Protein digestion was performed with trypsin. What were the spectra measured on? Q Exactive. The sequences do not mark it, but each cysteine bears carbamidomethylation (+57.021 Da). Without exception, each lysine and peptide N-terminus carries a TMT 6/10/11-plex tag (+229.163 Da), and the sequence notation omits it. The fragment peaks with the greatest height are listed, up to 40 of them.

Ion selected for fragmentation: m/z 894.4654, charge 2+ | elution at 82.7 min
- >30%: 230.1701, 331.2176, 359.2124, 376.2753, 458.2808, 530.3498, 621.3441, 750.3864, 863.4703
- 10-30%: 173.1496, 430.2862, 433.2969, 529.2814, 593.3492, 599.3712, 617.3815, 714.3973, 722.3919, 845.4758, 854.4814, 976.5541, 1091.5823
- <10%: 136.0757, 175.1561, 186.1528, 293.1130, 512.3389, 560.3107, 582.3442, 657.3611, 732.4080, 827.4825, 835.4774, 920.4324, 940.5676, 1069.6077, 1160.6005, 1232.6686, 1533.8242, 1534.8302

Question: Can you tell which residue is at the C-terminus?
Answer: Lysine, written K.

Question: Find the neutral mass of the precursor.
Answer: Evaluating 2 × (m/z − 1.00728) gives 1786.916 Da.

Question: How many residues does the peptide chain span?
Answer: Its length is 11 residues.

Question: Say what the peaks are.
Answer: 376.2753 is y1 +K, 433.2969 is y2 +G, 530.3498 is y3 +P, 359.2124 is b1 +E, 458.2808 is b2 +V, 621.3441 is b3 +Y, 750.3864 is b4 +E, 863.4703 is b5 +L, 976.5541 is b6 +L, 1091.5823 is b7 +D, 512.3389 is y3-H2O, 599.3712 is y4-H3PO4, 714.3973 is y5-H3PO4, 827.4825 is y6-H3PO4, 940.5676 is y7-H3PO4, 1069.6077 is y8-H3PO4, 1232.6686 is y9-H3PO4, 1160.6005 is b8-H3PO4, 331.2176 is a1, 430.2862 is a2, 593.3492 is a3, 722.3919 is a4, 835.4774 is a5, 845.4758 is prec-H3PO4++, 293.1130 is YE internal, 136.0757 is immonium Y, 230.1701 is intact tag

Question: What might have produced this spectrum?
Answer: EVYELLDS[Phospho]PGK
Match probability: 99%

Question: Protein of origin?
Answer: Bifunctional phosphoribosylaminoimidazole carboxylase/phosphoribosylaminoimidazole succinocarboxamide synthetase (PAICS, P22234), residues 20 to 30.